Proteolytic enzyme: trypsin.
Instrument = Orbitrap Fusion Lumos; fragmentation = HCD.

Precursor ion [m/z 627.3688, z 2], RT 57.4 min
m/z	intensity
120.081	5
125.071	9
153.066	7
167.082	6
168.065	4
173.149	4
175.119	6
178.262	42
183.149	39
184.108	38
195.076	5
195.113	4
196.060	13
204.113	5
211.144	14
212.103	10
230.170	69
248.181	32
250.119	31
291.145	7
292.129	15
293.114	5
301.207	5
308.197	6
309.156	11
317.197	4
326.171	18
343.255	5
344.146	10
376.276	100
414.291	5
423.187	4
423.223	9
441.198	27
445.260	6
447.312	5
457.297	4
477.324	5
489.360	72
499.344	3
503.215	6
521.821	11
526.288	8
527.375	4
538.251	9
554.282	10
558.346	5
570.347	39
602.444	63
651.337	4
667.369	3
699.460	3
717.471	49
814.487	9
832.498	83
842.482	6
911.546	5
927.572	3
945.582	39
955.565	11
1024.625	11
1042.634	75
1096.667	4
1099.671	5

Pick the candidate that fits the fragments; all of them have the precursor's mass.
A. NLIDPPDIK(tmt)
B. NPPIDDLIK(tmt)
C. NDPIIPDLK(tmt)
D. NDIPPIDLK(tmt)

Result: B, NPPIDDLIK(tmt). The counts of b and y ions that match are 3 for A, 11 for B, 3 for C and 4 for D.

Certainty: 0.99
Peak assignments: int. PI-CO at 183.149 | a2 at 184.108 | b2-NH3 at 195.076 | int. PP at 195.113 | int. PI at 211.144 | b2 at 212.103 | whole tag at 230.170 | b3-H2O at 291.145 | b3-NH3 at 292.129 | int. PPI at 308.197 | b3 at 309.156 | int. PID at 326.171 | int. IDD at 344.146 | y1 at 376.276 | int. PPID at 423.223 | int. PIDD at 441.198 | y2 at 489.360 | y7++ at 521.821 | int. PPIDD at 538.251 | int. PIDDL at 554.282 | y8++ at 570.347 | y3 at 602.444 | int. PPIDDL at 651.337 | int. PIDDLI at 667.369 | y4-H2O at 699.460 | y4 at 717.471 | y5-H2O at 814.487 | y5 at 832.498 | y6-H2O at 927.572 | y6 at 945.582 | y7-H2O at 1024.625 | y7 at 1042.634